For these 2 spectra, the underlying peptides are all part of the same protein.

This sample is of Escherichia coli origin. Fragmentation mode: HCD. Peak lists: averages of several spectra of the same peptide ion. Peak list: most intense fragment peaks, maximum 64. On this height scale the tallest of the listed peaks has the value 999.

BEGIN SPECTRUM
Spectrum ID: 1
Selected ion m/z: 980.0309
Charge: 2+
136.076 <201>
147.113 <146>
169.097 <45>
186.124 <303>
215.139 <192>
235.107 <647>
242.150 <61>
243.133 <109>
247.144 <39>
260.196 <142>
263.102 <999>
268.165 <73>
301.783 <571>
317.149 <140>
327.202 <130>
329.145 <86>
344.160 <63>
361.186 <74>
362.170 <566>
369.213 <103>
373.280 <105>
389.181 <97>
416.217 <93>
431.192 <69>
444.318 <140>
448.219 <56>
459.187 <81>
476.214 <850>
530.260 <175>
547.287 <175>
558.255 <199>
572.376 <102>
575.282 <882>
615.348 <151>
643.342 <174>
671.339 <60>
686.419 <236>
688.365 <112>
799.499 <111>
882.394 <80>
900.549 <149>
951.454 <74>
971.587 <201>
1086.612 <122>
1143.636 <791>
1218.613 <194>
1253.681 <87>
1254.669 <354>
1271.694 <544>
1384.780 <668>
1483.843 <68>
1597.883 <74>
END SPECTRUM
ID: DFVNVIQGDATLNQALIK
Match probability: 0.99
Peak assignments:
- b2, 263.102
- b5, 575.282
- b4, 476.214
- y11, 1143.636
- y13, 1384.780
- a2, 235.107
- b3, 362.170
- y12, 1271.694
- y12-NH3, 1254.669
- y6, 686.419
- y9, 971.587
- b5-NH3, 558.255
- int TL, 215.139
- a5, 547.287
- y8, 900.549
- y1, 147.113
- y2, 260.196
- y4, 444.318
- int NVI, 327.202
- y10, 1086.612
- b6, 688.365
- y7, 799.499
- y3, 373.280
- y5, 572.376
- y12-H2O, 1253.681
- b4-NH3, 459.187
- y15, 1597.883
- int FVN, 361.186
- y14, 1483.843
- b3-H2O, 344.160
- int IQ, 242.150
- b6-NH3, 671.339
- a4, 448.219
- int FV, 247.144

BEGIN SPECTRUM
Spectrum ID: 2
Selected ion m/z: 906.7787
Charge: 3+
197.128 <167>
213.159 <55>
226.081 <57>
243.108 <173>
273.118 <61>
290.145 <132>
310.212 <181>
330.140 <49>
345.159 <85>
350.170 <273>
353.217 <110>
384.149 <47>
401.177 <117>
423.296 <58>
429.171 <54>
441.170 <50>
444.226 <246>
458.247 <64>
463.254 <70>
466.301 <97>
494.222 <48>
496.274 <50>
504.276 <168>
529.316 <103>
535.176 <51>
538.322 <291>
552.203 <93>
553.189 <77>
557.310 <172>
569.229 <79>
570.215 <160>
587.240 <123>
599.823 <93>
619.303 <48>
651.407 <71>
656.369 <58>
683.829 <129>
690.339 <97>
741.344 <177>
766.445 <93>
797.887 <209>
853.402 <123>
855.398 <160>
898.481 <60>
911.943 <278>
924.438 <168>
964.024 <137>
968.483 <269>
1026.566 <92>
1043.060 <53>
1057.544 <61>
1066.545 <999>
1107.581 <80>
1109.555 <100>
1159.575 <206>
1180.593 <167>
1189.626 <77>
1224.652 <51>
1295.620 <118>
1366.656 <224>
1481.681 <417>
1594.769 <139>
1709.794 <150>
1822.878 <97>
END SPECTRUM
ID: ASNQGEPVILDIN[Deamidated]ADAGKAYADTVER
Match probability: 0.99
Peak assignments:
- y20^2+, 1066.545
- y14, 1481.681
- int PVILD, 538.322
- y17^2+, 911.943
- y18^2+, 968.483
- y13, 1366.656
- y15^2+, 797.887
- y22^2+, 1159.575
- int PVI, 310.212
- y14^2+, 741.344
- int NQ, 243.108
- y4, 504.276
- y8, 924.438
- int PV, 197.128
- y11, 1180.593
- b6-NH3, 570.215
- y16^2+, 855.398
- y16, 1709.794
- y15, 1594.769
- y13^2+, 683.829
- y7, 853.402
- b6, 587.240
- y12, 1295.620
- b4, 401.177
- y10, 1109.555
- y17, 1822.878
- y6, 690.339
- b6-H2O, 569.229
- int PVILDI, 651.407
- b3, 273.118
- y20-H2O^2+, 1057.544
- int PVIL, 423.296
- int VI, 213.159
- int NQGE, 429.171
- b5-NH3, 441.170
- int SNQ, 330.140
- y5, 619.303
- b4-NH3, 384.149

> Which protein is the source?
Septum site-determining protein MinD (minD, P0AEZ3).

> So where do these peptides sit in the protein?
DFVNVIQGDATLNQALIK (59-76), ASNQGEPVILDINADAGKAYADTVER (220-245).

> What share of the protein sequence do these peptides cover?
44 of its 270 residues (16%).